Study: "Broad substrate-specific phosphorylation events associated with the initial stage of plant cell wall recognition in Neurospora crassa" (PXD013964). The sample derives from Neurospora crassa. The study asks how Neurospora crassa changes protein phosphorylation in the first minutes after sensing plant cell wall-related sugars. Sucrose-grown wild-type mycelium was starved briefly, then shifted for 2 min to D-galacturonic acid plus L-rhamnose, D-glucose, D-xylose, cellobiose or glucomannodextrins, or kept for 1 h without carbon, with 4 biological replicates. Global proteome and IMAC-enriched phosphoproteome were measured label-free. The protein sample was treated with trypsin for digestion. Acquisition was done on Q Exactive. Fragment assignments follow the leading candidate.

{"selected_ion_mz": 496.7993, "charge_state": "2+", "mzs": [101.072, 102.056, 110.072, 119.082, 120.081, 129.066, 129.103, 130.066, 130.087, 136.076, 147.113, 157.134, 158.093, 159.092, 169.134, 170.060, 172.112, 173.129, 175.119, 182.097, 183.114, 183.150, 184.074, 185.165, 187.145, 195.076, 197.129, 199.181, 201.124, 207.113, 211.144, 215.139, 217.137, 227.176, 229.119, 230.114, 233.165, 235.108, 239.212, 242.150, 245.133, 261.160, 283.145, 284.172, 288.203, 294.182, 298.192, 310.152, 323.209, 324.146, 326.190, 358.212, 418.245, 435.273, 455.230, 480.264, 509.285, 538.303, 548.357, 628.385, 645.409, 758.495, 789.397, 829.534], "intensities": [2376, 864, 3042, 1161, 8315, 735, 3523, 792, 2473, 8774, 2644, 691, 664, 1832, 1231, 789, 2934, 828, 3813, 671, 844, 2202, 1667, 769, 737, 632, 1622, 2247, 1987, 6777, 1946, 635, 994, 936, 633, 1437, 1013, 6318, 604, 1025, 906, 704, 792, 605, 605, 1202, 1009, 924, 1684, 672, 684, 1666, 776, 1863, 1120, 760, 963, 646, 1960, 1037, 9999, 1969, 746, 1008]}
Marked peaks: y1 +R (175.119); y2 +L (288.203); y3 +F (435.273); y4 +L (548.357); y5 +P (645.409); y5++ (323.209); y6 +L (758.495); y7 +A (829.534); b2 +YA (235.108); y1-NH3 (158.093); y3-NH3 (418.245); y5-NH3 (628.385); a2 (207.113); int(LP-CO) (183.150); int(LP) (211.144); int(LF-CO) (233.165); int(LF) (261.160); int(PLF) (358.212); immonium F (120.081); immonium Y (136.076)
Plausible peptides:
* YALPLFLR [almost certain]
Matched intensity: 54%; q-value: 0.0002; Protein: Very long-chain fatty acid transport protein (NCU06032, Q7S4F3); Position in protein: 577-584; Observed mass: 991.584 Da; Order not shown by the fragments: none